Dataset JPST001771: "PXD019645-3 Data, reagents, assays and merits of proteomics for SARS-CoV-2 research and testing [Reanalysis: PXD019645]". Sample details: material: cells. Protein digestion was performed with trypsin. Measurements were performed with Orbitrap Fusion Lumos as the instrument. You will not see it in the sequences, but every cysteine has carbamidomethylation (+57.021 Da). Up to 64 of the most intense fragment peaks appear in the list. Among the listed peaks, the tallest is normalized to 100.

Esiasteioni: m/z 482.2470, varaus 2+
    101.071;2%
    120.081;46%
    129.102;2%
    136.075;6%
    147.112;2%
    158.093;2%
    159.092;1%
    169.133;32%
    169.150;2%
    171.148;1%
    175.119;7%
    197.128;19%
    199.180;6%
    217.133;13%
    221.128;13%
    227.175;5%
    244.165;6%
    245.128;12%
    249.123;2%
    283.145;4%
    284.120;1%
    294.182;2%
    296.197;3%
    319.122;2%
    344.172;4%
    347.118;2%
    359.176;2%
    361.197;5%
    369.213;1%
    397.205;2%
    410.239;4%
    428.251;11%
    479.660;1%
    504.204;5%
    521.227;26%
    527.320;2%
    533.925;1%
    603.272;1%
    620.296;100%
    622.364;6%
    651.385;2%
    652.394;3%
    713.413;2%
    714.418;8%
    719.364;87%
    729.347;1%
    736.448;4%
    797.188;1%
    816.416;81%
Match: FPVVCWR
Match confidence: 99%
Modified residues: only the fixed ones
Calculated monoisotopic mass: 962.4796 Da
Backbone bonds with an ion: 6 of 6
Interpreted peaks:
    101.071;2% [?]
    120.081;46% [immonium F]
    129.102;2% [?]
    136.075;6% [?]
    147.112;2% [?]
    158.093;2% [y1-NH3]
    159.092;1% [immonium W]
    169.133;32% [int. PV-CO]
    169.150;2% [?]
    171.148;1% [?]
    175.119;7% [y1]
    197.128;19% [int. PV]
    199.180;6% [?]
    217.133;13% [a2]
    221.128;13% [?]
    227.175;5% [?]
    244.165;6% [?]
    245.128;12% [b2]
    249.123;2% [?]
    283.145;4% [?]
    284.120;1% [?]
    294.182;2% [?]
    296.197;3% [int. PVV]
    319.122;2% [int. CW-CO]
    344.172;4% [y2-NH3]
    347.118;2% [int. CW]
    359.176;2% [int. VVC]
    361.197;5% [y2]
    369.213;1% [?]
    397.205;2% [?]
    410.239;4% [?]
    428.251;11% [?]
    479.660;1% [?]
    504.204;5% [y3-NH3]
    521.227;26% [y3]
    527.320;2% [?]
    533.925;1% [?]
    603.272;1% [y4-NH3]
    620.296;100% [y4]
    622.364;6% [?]
    651.385;2% [?]
    652.394;3% [?]
    713.413;2% [?]
    714.418;8% [?]
    719.364;87% [y5]
    729.347;1% [?]
    736.448;4% [?]
    797.188;1% [?]
    816.416;81% [y6]